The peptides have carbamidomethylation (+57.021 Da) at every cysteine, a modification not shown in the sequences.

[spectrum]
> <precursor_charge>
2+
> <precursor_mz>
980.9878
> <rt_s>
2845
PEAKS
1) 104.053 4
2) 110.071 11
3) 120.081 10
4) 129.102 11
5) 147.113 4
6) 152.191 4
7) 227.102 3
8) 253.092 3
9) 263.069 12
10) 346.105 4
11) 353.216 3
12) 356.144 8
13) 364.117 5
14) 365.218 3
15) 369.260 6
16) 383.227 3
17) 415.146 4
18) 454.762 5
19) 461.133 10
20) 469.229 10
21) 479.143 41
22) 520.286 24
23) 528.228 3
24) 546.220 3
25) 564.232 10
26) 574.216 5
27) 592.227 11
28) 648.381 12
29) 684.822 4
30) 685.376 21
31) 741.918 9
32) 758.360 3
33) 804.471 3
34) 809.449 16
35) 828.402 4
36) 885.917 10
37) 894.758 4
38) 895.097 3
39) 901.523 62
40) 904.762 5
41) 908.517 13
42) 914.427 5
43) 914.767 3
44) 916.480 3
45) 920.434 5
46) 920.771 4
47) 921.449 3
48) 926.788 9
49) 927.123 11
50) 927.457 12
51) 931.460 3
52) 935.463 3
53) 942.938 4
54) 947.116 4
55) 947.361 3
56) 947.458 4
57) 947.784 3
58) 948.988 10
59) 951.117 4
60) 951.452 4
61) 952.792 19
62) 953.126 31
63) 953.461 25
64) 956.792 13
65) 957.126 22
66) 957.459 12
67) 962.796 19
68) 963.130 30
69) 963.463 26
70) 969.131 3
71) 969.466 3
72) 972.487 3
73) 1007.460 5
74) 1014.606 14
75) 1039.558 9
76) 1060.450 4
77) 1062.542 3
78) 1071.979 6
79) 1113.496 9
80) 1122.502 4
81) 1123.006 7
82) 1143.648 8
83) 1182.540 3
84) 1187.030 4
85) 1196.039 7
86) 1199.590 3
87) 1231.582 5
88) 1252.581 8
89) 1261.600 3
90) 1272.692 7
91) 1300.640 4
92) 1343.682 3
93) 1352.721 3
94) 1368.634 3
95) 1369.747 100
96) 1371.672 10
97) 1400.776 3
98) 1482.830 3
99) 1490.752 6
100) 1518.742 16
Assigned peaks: y4 (520.286), y5 +K (648.381), y7 +GV (804.471), y8 +P (901.523), y9 +L (1014.606), y10 +E (1143.648), y11 +E (1272.692), y12 +P (1369.747), y12^2 (685.376), y13 +L (1482.830), y13^2 (741.918), b3 +DTM(+15.99) (364.117), b4 +D (479.143), b5 +L (592.227), b8 +PEE (947.361), b9 +L (1060.450), y12-NH3 (1352.721), b3-H2O (346.105), b4-CH4SO (415.146), b4-H2O (461.133), b5-CH4SO (528.228), b5-H2O (574.216), a5 (564.232), precursor-CH4SO^2 (948.988), int(PEE) (356.144), int(LPEE) (469.229), immonium M (104.053), immonium F (120.081)
Proposed sequence: DTM(+15.99)DLPEELPGVKPFTR
Estimated confidence: 99%
PTMs: oxidation on M3
Matched intensity: 43%
Backbone bonds with an ion: 10 of 16
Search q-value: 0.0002
Measured neutral mass: 1959.961 Da
Order taken from the database: D1-M3, G11-V12, P14-R17

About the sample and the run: The sample was sourced from Homo sapiens. Sample details: material: right atrium biopsy; clinical group: mitral valve regurgitation; fraction: 9. Digestion was done with trypsin. Spectra were recorded on Q Exactive using HCD fragmentation.